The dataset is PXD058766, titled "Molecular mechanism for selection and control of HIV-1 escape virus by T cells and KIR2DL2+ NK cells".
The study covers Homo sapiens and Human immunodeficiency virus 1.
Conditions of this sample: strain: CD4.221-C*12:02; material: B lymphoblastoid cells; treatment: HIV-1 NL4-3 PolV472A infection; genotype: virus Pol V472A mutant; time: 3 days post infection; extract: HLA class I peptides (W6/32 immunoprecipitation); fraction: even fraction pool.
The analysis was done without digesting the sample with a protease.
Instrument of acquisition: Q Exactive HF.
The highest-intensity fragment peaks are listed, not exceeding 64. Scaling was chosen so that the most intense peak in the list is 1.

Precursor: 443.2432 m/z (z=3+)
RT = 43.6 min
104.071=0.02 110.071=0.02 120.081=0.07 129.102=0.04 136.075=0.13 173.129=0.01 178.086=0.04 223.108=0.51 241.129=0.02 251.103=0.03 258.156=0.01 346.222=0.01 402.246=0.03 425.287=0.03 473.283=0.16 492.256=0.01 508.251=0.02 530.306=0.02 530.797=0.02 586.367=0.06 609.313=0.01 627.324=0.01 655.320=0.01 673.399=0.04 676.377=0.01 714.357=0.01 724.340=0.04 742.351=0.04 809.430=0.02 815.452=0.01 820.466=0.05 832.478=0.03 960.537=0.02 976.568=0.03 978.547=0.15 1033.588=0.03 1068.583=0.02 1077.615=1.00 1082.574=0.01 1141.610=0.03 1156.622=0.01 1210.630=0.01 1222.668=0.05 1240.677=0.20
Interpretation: SYTRFSLARQV - almost certain
PTMs: none; Calculated monoisotopic mass: 1326.7044 Da; Cleavages seen: 10 of 10; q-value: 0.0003; Protein match: Transferrin receptor protein 1 (TFRC, P02786); Location: 19-29; Residues whose order the peaks leave open: none
Explained peaks: 120.081 (Imm-F) | 136.075 (Imm-Y) | 223.108 (a2+) | 251.103 (b2+) | 258.156 (int. TR) | 402.246 (y3+) | 473.283 (y4+) | 492.256 (int. TRFS) | 508.251 (b4+) | 530.306 (y9-H2O++) | 530.797 (y9-NH3++) | 586.367 (y5+) | 627.324 (a5+) | 655.320 (b5+) | 673.399 (y6+) | 714.357 (a6+) | 724.340 (b6-H2O+) | 742.351 (b6+) | 820.466 (y7+) | 976.568 (y8+) | 1077.615 (y9+) | 1082.574 (b9+) | 1210.630 (b10+) | 1222.668 (y10-H2O+) | 1240.677 (y10+)